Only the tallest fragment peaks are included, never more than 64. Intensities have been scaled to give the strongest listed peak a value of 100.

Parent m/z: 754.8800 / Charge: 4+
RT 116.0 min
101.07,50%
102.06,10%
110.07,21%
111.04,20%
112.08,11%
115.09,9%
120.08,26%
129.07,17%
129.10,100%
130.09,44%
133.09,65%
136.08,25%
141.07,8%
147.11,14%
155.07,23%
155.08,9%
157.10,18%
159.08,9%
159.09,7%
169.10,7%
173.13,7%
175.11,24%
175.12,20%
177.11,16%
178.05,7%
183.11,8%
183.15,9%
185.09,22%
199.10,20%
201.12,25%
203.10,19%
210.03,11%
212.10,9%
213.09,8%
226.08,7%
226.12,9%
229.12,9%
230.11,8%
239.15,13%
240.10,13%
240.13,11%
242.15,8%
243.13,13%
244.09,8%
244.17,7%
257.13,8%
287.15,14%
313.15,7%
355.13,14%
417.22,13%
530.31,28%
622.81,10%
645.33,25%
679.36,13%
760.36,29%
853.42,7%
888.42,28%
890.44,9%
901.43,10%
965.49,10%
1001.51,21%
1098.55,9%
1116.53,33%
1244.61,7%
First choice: TTQQDLSALQKNQSDLKDLQDDIQNR as its M+1 isotope
Match confidence: fairly confident, 90%
Matched intensity: 34%
Cleavages seen: 13 of 25
Protein: Microtubule-actin cross-linking factor 1, isoforms 1/2/3/4/5 (MACF1, Q9UPN3)
Taxon: Homo sapiens
Order not fixed by the main ion series: Q3-Q10, N12-D15, Q24-N25
Fragment assignments: 175.12 = y1, 417.22 = y3, 530.31 = y4, 645.33 = y5, 760.36 = y6, 888.42 = y7, 1001.51 = y8, 1116.53 = y9, 1244.61 = y10, 622.81 = y10++, 679.36 = y11++, 901.43 = y15++, 965.49 = y16++, 203.10 = b2, 185.09 = b2-H2O, 313.15 = b3-H2O, 175.11 = a2, 101.07 = imm Q

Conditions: Sample origin: Homo sapiens. Conditions of this sample: material: peripheral blood mononuclear cells; treatment: untreated control; extract: nuclear proteins; method: Q Exactive LC-MS/MS. The digesting enzyme was trypsin. Acquired with HCD fragmentation.